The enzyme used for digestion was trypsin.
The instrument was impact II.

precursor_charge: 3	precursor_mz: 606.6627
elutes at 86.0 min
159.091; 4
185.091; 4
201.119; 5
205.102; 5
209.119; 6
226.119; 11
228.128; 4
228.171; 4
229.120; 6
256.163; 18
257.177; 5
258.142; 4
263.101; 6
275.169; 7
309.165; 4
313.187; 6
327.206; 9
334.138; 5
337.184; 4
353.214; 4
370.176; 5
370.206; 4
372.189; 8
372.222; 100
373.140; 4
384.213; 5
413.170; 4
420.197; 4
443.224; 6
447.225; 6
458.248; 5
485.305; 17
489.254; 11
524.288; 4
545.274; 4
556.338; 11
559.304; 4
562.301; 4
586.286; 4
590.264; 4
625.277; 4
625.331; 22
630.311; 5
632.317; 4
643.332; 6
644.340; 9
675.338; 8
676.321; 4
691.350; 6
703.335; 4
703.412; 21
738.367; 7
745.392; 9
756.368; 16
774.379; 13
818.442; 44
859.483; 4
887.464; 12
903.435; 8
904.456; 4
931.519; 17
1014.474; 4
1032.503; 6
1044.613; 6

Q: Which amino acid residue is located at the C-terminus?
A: K = lysine.

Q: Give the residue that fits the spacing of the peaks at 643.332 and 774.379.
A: A gap of 131.047 fits methionine (M), residue mass 131.040.

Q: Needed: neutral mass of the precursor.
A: Neutral mass: 1816.966 Da; formula: (m/z − 1.00728) × 3.

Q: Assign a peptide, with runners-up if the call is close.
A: AALAGGTTMIIDFAIPQK
How sure: near certain

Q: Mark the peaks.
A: 226.119 -> internal PQ, 228.171 -> a3+, 256.163 -> b3+, 258.142 -> y2-NH3+, 263.101 -> internal DF, 275.169 -> y2+, 313.187 -> internal ALAG, 327.206 -> b4+, 334.138 -> internal DFA, 372.222 -> y3+, 447.225 -> internal TTMI, 485.305 -> y4+, 524.288 -> b7-H2O+, 556.338 -> y5+, 559.304 -> y16+++, 625.331 -> b8-H2O+, 643.332 -> b8+, 703.412 -> y6+, 756.368 -> b9-H2O+, 774.379 -> b9+, 818.442 -> y7+, 887.464 -> b10+, 931.519 -> y8+, 1044.613 -> y9+